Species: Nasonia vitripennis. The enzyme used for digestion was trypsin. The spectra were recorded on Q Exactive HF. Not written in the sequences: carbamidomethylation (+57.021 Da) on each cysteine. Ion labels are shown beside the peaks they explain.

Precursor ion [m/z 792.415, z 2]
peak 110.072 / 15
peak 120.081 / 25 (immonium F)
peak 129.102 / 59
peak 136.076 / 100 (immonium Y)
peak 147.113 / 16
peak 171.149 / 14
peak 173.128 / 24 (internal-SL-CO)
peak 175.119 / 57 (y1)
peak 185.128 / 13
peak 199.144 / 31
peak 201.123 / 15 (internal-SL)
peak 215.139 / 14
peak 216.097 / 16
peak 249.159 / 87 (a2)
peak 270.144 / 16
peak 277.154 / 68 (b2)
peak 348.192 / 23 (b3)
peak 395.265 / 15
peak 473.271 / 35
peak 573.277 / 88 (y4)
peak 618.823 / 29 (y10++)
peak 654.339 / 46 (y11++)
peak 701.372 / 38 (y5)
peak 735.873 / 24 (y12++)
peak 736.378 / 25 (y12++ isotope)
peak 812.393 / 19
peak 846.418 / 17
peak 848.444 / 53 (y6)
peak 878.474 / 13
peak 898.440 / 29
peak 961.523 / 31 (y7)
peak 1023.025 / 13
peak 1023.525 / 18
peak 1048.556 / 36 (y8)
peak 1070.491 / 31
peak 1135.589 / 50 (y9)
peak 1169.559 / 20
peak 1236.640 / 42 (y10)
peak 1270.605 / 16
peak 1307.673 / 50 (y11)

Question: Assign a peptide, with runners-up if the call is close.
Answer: LYATSSLFKPWDR
Probability: 0.99
Probable co-eluting peptide: VVITVGDGPGFYTTR/2 at m/z 791.42, with b2 (199.144) | y8 (898.440) | y10 (1070.491) | y11 (1169.559) | y12 (1270.605)